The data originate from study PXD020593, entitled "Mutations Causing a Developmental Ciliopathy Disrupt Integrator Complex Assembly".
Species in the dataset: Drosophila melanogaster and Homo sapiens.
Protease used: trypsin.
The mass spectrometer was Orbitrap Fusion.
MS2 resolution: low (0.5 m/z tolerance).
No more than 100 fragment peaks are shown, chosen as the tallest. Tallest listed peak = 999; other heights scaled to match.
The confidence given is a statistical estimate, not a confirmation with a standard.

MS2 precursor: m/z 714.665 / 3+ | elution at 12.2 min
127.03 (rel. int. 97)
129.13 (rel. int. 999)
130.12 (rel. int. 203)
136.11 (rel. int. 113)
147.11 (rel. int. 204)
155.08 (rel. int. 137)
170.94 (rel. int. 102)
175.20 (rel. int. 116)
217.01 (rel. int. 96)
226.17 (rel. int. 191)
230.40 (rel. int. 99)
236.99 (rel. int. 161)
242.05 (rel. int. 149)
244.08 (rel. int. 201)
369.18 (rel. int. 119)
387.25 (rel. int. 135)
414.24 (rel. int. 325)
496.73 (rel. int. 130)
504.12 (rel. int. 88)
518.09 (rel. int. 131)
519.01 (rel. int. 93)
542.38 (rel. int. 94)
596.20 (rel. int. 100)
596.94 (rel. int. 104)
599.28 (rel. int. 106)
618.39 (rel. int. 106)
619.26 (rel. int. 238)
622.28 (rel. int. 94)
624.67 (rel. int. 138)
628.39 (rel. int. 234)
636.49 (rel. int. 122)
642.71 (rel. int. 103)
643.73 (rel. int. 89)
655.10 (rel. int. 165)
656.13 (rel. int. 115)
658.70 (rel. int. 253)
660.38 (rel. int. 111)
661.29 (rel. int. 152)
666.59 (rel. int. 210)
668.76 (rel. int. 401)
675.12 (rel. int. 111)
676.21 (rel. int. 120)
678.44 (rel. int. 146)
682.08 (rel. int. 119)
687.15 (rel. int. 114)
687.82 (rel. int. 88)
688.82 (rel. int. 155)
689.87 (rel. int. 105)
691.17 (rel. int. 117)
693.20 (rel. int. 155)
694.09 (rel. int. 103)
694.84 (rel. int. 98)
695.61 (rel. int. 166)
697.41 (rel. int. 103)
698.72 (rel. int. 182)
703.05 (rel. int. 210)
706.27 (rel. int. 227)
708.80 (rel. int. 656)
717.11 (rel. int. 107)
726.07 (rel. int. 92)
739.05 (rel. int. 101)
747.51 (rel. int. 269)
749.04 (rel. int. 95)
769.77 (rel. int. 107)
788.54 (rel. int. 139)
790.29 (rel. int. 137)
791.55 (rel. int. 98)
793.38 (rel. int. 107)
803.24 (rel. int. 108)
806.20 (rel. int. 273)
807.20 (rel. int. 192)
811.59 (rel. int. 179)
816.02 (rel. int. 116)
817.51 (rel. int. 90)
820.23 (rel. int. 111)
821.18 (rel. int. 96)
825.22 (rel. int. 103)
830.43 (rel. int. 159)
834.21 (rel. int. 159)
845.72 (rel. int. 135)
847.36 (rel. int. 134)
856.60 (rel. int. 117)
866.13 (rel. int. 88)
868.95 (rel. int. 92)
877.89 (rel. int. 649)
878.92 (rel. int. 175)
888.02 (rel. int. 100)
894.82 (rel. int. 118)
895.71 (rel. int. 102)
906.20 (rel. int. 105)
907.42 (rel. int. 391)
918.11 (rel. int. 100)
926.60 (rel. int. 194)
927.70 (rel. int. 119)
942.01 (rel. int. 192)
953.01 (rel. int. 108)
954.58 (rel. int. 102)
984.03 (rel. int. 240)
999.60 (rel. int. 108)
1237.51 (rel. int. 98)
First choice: GSDKSESDVSDKSENYPGLK 0.99
Mods: none | Molecular formula: C88H140N24O38 | Calculated mass: 2140.9760 Da | Explained intensity: 34% | Bonds covered: 10 of 19 | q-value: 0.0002 | Protein: Craniofacial development protein 1 (Yeti, Q8SXI2) | Position in protein: 27-46 | Residues the ladder does not order: G1-S2, D3-K4, S5-E6, S7-D8, D11-K12, E14-Y16, P17-L19
Labelled peaks: 129.13 y1-H2O | 708.80 parent-H2O(3+) | 877.89 y16(2+) | 668.76 y12(2+) | 907.42 y8 | 414.24 y4 | 806.20 b8 | 619.26 y11(2+) | 147.11 y1 | 942.01 b18(2+) or y17(2+) | 242.05 b3-H2O or y2-H2O | 496.73 b10(2+) | 691.17 b7 or y6 | 136.11 immonium Y | 820.23 y7 | 999.60 y18(2+) | 769.77 y14(2+) | 618.39 b12(2+) | 1237.51 y11 | 127.03 b2-H2O